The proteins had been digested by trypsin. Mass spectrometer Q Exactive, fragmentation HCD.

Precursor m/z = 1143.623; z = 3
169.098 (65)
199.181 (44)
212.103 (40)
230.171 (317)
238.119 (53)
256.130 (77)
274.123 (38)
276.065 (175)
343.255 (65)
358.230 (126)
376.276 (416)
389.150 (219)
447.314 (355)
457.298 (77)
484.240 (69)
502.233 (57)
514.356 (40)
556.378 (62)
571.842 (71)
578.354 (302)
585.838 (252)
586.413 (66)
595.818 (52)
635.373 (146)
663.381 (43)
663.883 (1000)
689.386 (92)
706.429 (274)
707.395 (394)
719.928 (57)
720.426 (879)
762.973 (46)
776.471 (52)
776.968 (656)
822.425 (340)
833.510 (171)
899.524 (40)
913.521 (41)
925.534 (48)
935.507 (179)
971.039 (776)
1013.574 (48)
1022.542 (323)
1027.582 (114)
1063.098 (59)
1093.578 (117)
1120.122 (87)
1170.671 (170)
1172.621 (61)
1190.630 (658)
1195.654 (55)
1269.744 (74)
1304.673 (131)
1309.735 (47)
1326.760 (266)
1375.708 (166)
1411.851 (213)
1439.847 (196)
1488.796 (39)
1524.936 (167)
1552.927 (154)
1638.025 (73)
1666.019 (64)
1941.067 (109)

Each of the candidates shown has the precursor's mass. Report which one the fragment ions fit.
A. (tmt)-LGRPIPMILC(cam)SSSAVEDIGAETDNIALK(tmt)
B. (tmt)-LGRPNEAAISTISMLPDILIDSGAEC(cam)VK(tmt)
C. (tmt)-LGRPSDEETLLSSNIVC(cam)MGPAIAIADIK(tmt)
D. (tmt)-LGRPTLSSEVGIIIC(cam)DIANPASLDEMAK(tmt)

Candidate D. Ion matches (b and y): 6 for A, 4 for B, 6 for C and 33 for D.

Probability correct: 99%
Identified fragments: 169.10 internal-PA, 212.10 internal-NP, 230.17 cleaved tag, 238.12 internal-PAS-H2O, 256.13 internal-PAS, 274.12 internal-IC(cam), 276.07 internal-C(cam)D, 343.26 b1, 376.28 y1, 389.15 internal-IC(cam)D, 447.31 y2, 484.24 internal-PASLD, 502.23 internal-IIC(cam)D, 556.38 b3, 578.35 y3, 585.84 b9^2, 595.82 y9^2, 635.37 b10^2, 663.88 b11^2, 689.39 y4-H2O, 707.40 y4, 720.43 b12^2, 776.97 b13^2, 822.43 y5, 833.51 b14^2, 913.52 b15^2, 935.51 y6, 971.04 b16^2, 1022.54 y7, 1027.58 b17^2, 1063.10 b18^2, 1093.58 y8, 1120.12 b19^2, 1170.67 b9, 1172.62 y9-H2O, 1190.63 y9, 1195.65 b21-NH3^2, 1269.74 b10, 1304.67 y10, 1309.74 b11-NH3, 1326.76 b11, 1375.71 y11, 1411.85 a12, 1439.85 b12, 1488.80 y12, 1524.94 a13, 1552.93 b13, 1638.03 a14, 1666.02 b14, 1941.07 b16